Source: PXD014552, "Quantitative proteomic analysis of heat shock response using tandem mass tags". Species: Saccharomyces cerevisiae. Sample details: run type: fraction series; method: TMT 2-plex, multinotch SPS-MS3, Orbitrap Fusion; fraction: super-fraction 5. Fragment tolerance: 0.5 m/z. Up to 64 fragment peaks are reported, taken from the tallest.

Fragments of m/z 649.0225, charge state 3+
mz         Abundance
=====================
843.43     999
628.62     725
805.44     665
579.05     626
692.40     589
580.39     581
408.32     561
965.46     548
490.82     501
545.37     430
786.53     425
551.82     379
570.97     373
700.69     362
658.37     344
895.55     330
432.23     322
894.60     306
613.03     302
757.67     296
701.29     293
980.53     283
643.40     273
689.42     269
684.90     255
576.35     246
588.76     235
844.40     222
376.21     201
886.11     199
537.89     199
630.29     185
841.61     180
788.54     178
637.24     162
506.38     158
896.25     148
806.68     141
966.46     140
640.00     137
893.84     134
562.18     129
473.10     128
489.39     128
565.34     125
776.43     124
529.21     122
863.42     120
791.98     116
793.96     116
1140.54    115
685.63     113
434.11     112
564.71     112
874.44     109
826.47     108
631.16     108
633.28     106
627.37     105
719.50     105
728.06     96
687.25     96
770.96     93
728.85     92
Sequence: [+229.1629]-EYGLIC[+57.0215]HGQLISVAR, 99%
PTMs: a TMT 6/10/11-plex tag on the N-terminus and carbamidomethylation on C6; Molecular formula: C83[13C]4H142N23[15N]O24S; Calculated mass: 1944.0454 Da; Precursor error: +0.1 ppm; Intensity explained: 51%; Protein: Mitochondrial genome maintenance protein MGM101 (MGM101, P32787); Taxon: Saccharomyces cerevisiae
Peak assignments: [(843.43, "y8"), (805.44, "b5"), (692.40, "b4"), (580.39, "b8²⁺"), (965.46, "b6"), (490.82, "y9²⁺"), (545.37, "y5"), (786.53, "y7"), (551.82, "b7²⁺"), (570.97, "y10²⁺"), (700.69, "b10²⁺"), (658.37, "y6"), (432.23, "y4"), (757.67, "b11²⁺"), (980.53, "y9"), (844.40, "y8 M+1"), (886.11, "b14²⁺"), (841.61, "b13-H2O²⁺"), (966.46, "b6 M+1"), (791.98, "b12-H2O²⁺"), (793.96, "y14²⁺"), (1140.54, "y10"), (826.47, "y8-NH3"), (627.37, "y11²⁺")]